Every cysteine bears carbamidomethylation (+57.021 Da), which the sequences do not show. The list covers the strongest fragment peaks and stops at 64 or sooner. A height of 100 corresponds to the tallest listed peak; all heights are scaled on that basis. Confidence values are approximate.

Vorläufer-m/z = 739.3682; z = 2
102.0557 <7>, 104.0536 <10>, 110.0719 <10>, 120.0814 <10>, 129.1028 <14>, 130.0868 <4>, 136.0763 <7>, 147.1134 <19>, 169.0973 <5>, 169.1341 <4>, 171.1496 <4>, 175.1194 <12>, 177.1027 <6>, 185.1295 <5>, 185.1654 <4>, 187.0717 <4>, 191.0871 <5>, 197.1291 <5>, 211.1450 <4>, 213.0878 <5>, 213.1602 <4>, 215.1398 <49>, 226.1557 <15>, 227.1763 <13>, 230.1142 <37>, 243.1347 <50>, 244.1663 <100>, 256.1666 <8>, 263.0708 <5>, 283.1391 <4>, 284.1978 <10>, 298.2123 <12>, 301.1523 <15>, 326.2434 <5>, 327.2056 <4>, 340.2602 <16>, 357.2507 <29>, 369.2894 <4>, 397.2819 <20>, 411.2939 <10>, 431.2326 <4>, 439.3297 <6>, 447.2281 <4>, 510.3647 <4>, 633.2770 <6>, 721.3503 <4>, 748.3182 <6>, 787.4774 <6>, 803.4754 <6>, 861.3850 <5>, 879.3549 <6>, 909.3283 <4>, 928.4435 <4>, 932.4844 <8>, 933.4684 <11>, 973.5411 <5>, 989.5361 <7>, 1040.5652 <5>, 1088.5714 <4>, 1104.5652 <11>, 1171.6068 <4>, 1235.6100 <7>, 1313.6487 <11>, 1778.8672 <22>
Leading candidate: LEMDGESM[+15.9949]LVIPK
Certainty: leaning, 65%
Alternatives: LEM[+15.9949]DGESMLVIPK - doubtful, 35%
Peak assignments (best match): 147.1134 y(1) | 244.1663 y(2) | 357.2507 y(3) | 803.4754 y(7) | 989.5361 y(9) | 1104.5652 y(10) | 1235.6100 y(11) | 243.1347 b(2) | 909.3283 b(8) | 129.1028 y(1)-H2O | 130.0868 y(1)-NH3 | 226.1557 y(2)-H2O | 1040.5652 y(10)-CH4SO | 1171.6068 y(11)-CH4SO | 215.1398 a(2) | 185.1654 internal LV-CO | 187.0717 internal GE | 211.1450 internal IP | 213.1602 internal LV | 326.2434 internal LVI | 447.2281 internal SM[+15.9949]LV | 102.0557 E immonium | 104.0536 M immonium

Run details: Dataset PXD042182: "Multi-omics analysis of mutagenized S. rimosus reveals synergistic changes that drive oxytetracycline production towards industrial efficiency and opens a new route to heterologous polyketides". Organism: Streptomyces rimosus subsp. rimosus. Conditions of this sample: material: cells. Enzyme used for proteolysis: trypsin. Data acquired on Q Exactive HF. Charge deconvolution was applied to those fragments whose charge was readable.